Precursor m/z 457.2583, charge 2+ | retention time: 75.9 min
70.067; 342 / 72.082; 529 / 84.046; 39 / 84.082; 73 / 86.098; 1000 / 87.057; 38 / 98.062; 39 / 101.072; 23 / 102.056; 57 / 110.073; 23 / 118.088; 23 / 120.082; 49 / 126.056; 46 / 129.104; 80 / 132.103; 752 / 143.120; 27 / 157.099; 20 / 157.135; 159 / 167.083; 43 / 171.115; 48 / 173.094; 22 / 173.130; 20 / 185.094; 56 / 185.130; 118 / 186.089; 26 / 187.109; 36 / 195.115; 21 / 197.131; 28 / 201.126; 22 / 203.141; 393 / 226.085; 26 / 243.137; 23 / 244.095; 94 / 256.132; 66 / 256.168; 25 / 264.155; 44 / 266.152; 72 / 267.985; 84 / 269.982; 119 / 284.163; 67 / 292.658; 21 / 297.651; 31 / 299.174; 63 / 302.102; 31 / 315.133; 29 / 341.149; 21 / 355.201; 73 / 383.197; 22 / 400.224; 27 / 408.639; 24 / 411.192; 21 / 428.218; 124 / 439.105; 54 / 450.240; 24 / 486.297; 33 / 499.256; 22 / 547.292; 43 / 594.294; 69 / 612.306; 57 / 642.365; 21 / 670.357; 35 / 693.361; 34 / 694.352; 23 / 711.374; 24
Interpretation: LANEPSVAL (99%)
Mods: none | Formula: C40H68N10O14 | Mass error: +11.4 ppm | Cleavages seen: 6 of 8
Fragment assignments: imm L/I 86.098; y1 132.103; imm V 72.082; y2 203.141; imm P 70.067; a2 157.135; b4 428.218; b2 185.130; NE internal 244.095; PSVA internal 355.201; PSV-18 internal 266.152; b6-18 594.294; PSV internal 284.163; b3 299.174; b6 612.306; imm E 102.056; PS internal 185.094; VA internal 171.115; PS-18 internal 167.083; imm E-18 84.046; imm N 87.057; SV internal 187.109; b7-18 693.361; y5 486.297; ANE internal 315.133; VA-28 internal 143.120; a4 400.224; NE-18 internal 226.085; AN internal 186.089; b7 711.374; b7-17 694.352; NEP internal 341.149; b4-17 411.192; PS-28 internal 157.099

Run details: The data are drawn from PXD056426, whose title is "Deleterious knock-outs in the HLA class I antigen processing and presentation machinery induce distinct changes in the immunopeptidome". The origin of the sample is Homo sapiens. The sample: strain: HAP1; material: cultured cells; extract: HLA class I immunopeptides (W6/32 immunoprecipitation). No protease was used to prepare these peptides. The mass spectrometer used was Q Exactive HF, with HCD as the fragmentation method.